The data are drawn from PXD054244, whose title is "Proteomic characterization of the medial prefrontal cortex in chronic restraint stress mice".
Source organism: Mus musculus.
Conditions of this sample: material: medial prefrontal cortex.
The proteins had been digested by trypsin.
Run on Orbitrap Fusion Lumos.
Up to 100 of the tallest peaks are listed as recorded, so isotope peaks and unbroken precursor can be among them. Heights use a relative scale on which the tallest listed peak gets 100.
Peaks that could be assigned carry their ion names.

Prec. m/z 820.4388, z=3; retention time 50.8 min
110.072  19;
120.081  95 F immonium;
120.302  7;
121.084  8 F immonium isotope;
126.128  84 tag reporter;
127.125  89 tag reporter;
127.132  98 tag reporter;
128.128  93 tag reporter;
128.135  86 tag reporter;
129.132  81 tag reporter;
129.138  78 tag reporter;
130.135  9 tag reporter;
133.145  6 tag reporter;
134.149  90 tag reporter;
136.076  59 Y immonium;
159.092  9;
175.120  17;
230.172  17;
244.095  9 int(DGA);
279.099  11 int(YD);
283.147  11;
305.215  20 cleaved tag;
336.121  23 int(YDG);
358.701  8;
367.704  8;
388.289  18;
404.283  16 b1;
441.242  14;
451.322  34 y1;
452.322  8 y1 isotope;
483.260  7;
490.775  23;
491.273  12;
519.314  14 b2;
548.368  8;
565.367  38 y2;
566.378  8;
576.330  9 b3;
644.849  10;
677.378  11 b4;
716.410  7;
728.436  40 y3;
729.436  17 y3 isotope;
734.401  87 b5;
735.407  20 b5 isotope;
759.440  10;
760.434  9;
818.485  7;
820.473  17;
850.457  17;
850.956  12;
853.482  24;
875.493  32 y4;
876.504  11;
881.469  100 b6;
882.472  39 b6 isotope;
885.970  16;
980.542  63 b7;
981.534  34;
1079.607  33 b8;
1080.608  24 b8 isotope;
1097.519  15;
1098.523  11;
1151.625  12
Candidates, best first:
* [TMTpro]-VDGTGFVVYDGAVFYNK[TMTpro] (0.90)
Molecular formula: C103[13C]14H173N21[15N]4O32 | Precursor error: -3.4 ppm | Intensity explained: 79% | Cleavages seen: 12 of 16 | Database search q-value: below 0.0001 | Taxon: Mus musculus | Precursor neutral mass: 2458.295 Da | Stretches of unproven order: Y9-V13